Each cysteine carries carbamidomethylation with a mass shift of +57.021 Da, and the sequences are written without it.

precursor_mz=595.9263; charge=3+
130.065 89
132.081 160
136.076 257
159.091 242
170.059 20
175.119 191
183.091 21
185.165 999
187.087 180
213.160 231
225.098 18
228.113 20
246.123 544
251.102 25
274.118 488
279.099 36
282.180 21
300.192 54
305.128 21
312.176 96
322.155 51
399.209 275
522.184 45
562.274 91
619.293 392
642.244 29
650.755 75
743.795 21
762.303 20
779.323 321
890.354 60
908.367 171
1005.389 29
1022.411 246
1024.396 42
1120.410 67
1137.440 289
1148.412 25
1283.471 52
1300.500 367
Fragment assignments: 136.076 Imm-Y, 159.091 Imm-W, 175.119 y1, 185.165 a2, 213.160 b2, 225.098 int. SH, 246.123 int. SW-CO, 251.102 int. YS, 274.118 int. SW, 279.099 int. YD, 282.180 b3-H2O, 300.192 b3, 312.176 y2, 399.209 y3, 522.184 int. YDNE, 562.274 y4, 619.293 y5, 642.244 y10-NH3(2+), 650.755 y10(2+), 743.795 y11(2+), 762.303 y6-NH3, 779.323 y6, 890.354 y7-H2O, 908.367 y7, 1005.389 y8-NH3, 1022.411 y8, 1120.410 y9-NH3, 1137.440 y9, 1283.471 y10-NH3, 1300.500 y10
Likeliest peptide: LVSWYDNECGYSHR (prob. 99%)
Mods: only the fixed ones
Formula: C78H108N22O25S
Theoretical neutral mass: 1784.7577 Da
Mass error: -0.3 ppm
Explained intensity: 90%
Neutral mass: 1784.757 Da
Order not shown by the fragments: L1-V2

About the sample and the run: The sample was prepared from Xenopus tropicalis. Experimental condition: material: whole embryo lysate, soluble fraction; genotype: mink1 crispant; treatment: Cas9 with mink1 sgRNA injection; time: stage 12. The instrument used was LTQ Orbitrap Elite.